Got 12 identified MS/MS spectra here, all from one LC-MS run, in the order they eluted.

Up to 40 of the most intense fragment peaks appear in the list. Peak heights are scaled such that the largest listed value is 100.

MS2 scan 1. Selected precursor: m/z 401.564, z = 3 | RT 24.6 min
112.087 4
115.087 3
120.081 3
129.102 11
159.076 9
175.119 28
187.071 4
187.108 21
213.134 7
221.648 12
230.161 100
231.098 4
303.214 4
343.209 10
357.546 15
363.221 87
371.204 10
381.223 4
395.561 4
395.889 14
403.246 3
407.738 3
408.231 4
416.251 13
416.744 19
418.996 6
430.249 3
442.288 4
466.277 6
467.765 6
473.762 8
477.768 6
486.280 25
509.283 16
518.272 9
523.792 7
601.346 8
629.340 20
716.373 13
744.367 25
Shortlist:
* DVRFPEKRR 99%
Labelled peaks:
112.087 immonium R-NH3
120.081 immonium F
175.119 y1
187.108 a2
221.648 y3-NH3++
230.161 y3++
343.209 y5++
363.221 y8+++
371.204 b3
395.561 parent-H2O+++
395.889 parent-NH3+++
403.246 int VRF
407.738 y6-H2O++
408.231 y6-NH3++
416.744 y6++
442.288 y3-NH3
486.280 y7-NH3++
518.272 b4
716.373 a6
744.367 b6

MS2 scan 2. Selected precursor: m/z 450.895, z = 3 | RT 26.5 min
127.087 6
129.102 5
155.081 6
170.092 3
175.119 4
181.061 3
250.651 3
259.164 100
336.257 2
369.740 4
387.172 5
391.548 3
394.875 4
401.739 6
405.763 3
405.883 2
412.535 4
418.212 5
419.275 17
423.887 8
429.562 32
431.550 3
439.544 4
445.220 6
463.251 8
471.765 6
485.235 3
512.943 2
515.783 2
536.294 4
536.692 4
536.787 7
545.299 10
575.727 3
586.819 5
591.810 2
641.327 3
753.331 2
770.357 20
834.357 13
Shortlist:
* NM[+15.9949]FGPRDSRVR 90%
Labelled peaks:
127.087 int GP-CO
155.081 int GP
175.119 y1
250.651 y4-NH3++
259.164 y4++
429.562 parent-CH4SO+++
445.220 parent-NH3+++
463.251 y8-NH3++
471.765 y8++
536.294 y9-H2O++
536.787 y9-NH3++
545.299 y9++
770.357 b7-CH4SO
834.357 b7

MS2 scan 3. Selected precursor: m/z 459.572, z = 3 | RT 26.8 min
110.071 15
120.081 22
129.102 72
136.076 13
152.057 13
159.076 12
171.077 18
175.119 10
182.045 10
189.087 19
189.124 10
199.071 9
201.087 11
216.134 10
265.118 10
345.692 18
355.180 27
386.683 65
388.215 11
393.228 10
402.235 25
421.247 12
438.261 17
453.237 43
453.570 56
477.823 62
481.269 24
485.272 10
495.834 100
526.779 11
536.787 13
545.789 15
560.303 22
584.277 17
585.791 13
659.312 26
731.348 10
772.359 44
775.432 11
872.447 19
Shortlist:
* QSAESVSKGGEKLG 90%
Labelled peaks:
189.124 y2
199.071 b2-NH3
388.215 y8++
402.235 int SVSK
453.570 parent-H2O+++
481.269 y10++
485.272 y5-H2O
536.787 y11-H2O++
545.789 y11++
560.303 y6
585.791 b12-H2O++
775.432 y8

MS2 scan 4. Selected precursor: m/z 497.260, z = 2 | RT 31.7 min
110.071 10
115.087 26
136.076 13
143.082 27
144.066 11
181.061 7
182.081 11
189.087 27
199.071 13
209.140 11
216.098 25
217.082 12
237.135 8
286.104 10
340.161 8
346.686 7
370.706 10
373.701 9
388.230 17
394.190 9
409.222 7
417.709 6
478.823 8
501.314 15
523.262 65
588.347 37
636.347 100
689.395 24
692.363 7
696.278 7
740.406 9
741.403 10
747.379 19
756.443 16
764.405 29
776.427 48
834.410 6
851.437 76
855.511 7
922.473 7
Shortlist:
* AASQINRAY 99%
Labelled peaks:
115.087 a2
136.076 immonium Y
143.082 b2
182.081 y1
216.098 int SQ
340.161 b4-H2O
409.222 y3
417.709 y7-NH3++
523.262 y4
636.347 y5
741.403 b7
747.379 y6-NH3
764.405 y6
834.410 y7-NH3
851.437 y7
922.473 y8

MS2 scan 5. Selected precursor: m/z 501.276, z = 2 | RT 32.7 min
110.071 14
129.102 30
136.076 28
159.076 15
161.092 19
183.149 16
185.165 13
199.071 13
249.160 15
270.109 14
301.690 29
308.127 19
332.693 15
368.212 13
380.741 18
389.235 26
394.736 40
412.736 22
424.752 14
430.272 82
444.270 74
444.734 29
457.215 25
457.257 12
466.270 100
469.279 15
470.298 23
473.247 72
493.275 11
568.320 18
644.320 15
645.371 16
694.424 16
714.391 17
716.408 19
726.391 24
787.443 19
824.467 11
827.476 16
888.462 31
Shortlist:
* LPKQVQM[+15.9949]AA 90%
Labelled peaks:
161.092 y2
183.149 a2
308.127 y3
412.736 y8-CH4SO++
444.734 y8++
469.279 parent-CH4SO++
694.424 b6
824.467 y8-CH4SO
888.462 y8

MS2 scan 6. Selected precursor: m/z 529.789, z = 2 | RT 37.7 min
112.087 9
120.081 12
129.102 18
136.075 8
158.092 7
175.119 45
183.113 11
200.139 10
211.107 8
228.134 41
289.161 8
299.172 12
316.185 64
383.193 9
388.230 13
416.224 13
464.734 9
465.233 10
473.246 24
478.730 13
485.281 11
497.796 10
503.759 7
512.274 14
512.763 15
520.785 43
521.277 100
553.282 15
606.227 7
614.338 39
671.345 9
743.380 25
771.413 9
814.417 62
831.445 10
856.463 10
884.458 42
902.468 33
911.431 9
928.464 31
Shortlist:
* LNAESRVNR 99%
Labelled peaks:
112.087 immonium R-NH3
158.092 y1-NH3
175.119 y1
200.139 a2
211.107 b2-NH3
228.134 b2
289.161 y2
299.172 b3
316.185 y5++
388.230 y3
416.224 y7++
464.734 y8-NH3++
465.233 y8-NH3++ 13C
473.246 y8++
520.785 parent-H2O++
521.277 parent-NH3++
614.338 y5-NH3
671.345 b6
743.380 y6-NH3
814.417 y7-NH3
831.445 y7
856.463 a8
884.458 b8
928.464 y8-NH3

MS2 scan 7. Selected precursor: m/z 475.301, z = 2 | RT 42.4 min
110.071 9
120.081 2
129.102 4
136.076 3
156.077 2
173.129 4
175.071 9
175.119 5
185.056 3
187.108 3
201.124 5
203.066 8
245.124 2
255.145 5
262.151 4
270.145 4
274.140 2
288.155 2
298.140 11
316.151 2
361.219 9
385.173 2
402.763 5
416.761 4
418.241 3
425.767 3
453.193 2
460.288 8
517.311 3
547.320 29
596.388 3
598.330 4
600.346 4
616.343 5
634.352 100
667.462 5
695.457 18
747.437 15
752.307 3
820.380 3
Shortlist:
* LQRVVVHV 90%
Labelled peaks:
110.071 immonium H
255.145 y2
416.761 b7++
596.388 b5
667.462 a6
695.457 b6

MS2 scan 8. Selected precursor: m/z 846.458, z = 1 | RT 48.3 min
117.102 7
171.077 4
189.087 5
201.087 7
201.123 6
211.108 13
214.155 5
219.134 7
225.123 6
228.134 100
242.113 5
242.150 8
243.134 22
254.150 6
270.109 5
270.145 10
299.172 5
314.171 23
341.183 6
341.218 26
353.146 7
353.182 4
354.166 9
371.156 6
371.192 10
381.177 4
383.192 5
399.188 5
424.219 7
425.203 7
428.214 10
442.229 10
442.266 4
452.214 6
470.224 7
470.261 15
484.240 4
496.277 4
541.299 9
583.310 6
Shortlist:
* VQIEASTV 99%
Labelled peaks:
201.123 y2-H2O
219.134 y2
228.134 b2
314.171 int IEA
341.218 b3
353.182 int QIE-H2O
371.192 int QIE
442.229 int QIEA
442.266 a4
470.261 b4
541.299 b5

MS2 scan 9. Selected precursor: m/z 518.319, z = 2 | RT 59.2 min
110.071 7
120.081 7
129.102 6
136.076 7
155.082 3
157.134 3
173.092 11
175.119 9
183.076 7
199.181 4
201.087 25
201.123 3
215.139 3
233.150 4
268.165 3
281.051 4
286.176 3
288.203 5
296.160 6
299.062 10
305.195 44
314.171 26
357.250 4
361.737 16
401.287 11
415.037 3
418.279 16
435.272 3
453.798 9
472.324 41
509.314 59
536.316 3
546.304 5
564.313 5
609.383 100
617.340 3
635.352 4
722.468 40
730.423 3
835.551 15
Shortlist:
* EALIHAILR 99%
Labelled peaks:
110.071 immonium H
173.092 a2
175.119 y1
183.076 b2-H2O
201.087 b2
286.176 a3
288.203 y2
296.160 b3-H2O
305.195 y5++
314.171 b3
361.737 y6++
401.287 y3
418.279 y7++
435.272 int ALIH
453.798 y8++
472.324 y4
509.314 parent-H2O++
536.316 a5
546.304 b5-H2O
564.313 b5
609.383 y5
617.340 b6-H2O
635.352 b6
722.468 y6
730.423 b7-H2O
835.551 y7

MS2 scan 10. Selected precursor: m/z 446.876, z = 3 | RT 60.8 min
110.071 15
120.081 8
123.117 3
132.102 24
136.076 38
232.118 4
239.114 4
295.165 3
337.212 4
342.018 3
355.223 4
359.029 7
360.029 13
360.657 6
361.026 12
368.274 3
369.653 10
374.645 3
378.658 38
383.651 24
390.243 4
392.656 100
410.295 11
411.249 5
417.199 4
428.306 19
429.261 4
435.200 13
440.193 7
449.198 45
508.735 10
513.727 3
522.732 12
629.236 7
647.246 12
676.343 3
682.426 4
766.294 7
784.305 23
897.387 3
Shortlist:
* HTM[+15.9949]SSSHLFYL 99%
Labelled peaks:
110.071 immonium H
120.081 immonium F
132.102 y1
136.076 immonium Y
239.114 b2
295.165 y2
383.651 b7-H2O++
392.656 b7++
440.193 b8-H2O++
449.198 b8++
513.727 b9-H2O++
522.732 b9++
629.236 b6-H2O
647.246 b6
766.294 b7-H2O
784.305 b7
897.387 b8

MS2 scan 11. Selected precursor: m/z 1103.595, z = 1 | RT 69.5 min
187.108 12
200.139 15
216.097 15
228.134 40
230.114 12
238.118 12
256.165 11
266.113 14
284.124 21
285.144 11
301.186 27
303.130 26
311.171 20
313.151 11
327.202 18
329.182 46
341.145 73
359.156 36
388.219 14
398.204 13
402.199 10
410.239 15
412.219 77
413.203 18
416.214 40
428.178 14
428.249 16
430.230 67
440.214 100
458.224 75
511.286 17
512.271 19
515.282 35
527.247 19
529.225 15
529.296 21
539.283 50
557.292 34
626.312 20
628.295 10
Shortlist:
* ETAGVVSTNLI 90%
Labelled peaks:
228.134 int AGV
230.114 int TAG
256.165 int GVV
303.130 int STN
311.171 int TNL-H2O
327.202 int AGVV
329.182 int TNL
359.156 b4
402.199 int VSTN
416.214 int STNL
430.230 a5
440.214 b5-H2O
458.224 b5
529.296 y5-H2O
539.283 b6-H2O
557.292 b6
626.312 b7-H2O

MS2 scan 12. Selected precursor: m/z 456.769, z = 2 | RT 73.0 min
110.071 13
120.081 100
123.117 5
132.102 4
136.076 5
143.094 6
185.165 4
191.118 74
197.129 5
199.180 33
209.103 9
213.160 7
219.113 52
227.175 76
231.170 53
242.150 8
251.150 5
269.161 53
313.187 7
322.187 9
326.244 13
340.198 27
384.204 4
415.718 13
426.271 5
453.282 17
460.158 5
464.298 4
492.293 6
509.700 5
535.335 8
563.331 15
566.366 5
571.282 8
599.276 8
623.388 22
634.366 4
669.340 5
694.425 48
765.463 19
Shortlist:
* FAAGIIAHL 99%
Labelled peaks:
110.071 immonium H
120.081 immonium F
132.102 y1
191.118 a2
199.180 int II-CO
209.103 int AH
219.113 b2
227.175 int II
242.150 int AGI
251.150 y2-H2O
269.161 y2
313.187 int AAGI
322.187 y3-H2O
340.198 y3
453.282 y4
566.366 y5
623.388 y6
694.425 y7
765.463 y8

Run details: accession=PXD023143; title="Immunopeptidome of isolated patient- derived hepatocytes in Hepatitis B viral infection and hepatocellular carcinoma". Sampled organism(s): Homo sapiens. Experimental condition: extract: HLA-I bound peptides (immunoprecipitation). These peptides were analyzed without prior protease digestion. Instrument: Orbitrap Fusion Lumos (fragmentation by HCD).